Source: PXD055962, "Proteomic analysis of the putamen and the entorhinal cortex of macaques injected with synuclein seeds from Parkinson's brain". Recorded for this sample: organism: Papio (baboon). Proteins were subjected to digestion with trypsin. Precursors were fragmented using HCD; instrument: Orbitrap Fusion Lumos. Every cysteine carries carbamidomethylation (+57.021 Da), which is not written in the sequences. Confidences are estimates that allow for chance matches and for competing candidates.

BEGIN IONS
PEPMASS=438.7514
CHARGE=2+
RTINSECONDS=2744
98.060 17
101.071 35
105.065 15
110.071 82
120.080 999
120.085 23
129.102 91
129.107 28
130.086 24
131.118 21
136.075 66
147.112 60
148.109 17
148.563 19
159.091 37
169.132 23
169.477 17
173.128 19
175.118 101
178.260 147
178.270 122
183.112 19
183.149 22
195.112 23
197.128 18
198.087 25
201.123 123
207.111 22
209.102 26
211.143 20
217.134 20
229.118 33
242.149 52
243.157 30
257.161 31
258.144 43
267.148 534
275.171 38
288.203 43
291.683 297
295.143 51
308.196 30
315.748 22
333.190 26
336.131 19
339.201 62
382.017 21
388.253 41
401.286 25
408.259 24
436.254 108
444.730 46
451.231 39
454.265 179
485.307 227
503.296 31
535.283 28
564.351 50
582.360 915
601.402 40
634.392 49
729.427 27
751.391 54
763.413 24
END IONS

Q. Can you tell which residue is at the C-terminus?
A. K (lysine).

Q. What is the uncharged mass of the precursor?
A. First m/z − 1.00728, then × 2: 875.488 Da.

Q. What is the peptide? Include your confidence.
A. FFPPLQK
Confidence in the match: secure, 99%
Not ruled out: none found

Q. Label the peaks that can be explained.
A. 101.071 immonium Q, 120.080 immonium F, 129.102 y1-H2O, 130.086 y1-NH3, 147.112 y1, 183.149 int. PL-CO, 195.112 int. PP, 211.143 int. PL, 242.149 int. LQ, 243.157 y4++, 257.161 y2-H2O, 258.144 y2-NH3, 267.148 a2, 275.171 y2, 291.683 y5++, 295.143 b2, 308.196 int. PPL, 339.201 int. PLQ, 388.253 y3, 436.254 int. PPLQ, 485.307 y4, 582.360 y5, 729.427 y6

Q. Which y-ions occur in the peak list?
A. y1, y2, y3, y4, y5 and y6.

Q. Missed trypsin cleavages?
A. Zero.

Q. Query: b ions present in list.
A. b2.